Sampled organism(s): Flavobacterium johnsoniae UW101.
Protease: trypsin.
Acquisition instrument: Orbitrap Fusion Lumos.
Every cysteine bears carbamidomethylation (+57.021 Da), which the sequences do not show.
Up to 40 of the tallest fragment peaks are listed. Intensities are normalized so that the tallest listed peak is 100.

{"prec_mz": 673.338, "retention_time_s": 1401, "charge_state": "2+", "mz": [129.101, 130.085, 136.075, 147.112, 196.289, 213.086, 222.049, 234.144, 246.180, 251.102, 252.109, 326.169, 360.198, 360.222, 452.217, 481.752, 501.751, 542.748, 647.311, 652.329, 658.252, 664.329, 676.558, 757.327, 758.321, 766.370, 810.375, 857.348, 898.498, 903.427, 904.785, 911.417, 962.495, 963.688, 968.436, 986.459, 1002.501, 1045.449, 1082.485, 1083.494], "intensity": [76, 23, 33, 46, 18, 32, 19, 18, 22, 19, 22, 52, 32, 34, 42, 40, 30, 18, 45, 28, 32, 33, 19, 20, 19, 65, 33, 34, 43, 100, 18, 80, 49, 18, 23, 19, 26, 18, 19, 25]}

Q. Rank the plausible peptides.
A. ETLVHNYENVK, high, 99%

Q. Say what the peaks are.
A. {"y1": 147.112, "y2": 246.180, "y3": 360.222, "y5": 652.329, "y6": 766.370, "y7": 903.427, "y7++": 452.217, "y8": 1002.501, "y8++": 501.751, "b8": 986.459, "y1-H2O": 129.101, "y1-NH3": 130.085, "b2-H2O": 213.086, "b3-H2O": 326.169, "b8-H2O": 968.436, "b9-H2O": 1082.485, "parent-H2O++": 664.329, "internal HN": 252.109, "imm(Y)": 136.075, "b9-H2O iso1": 1083.494}
Likely co-fragmented peptide: GTDYTYTADGQR (2+), giving y3 360.198, y6 647.311, y7 810.375, y8 911.417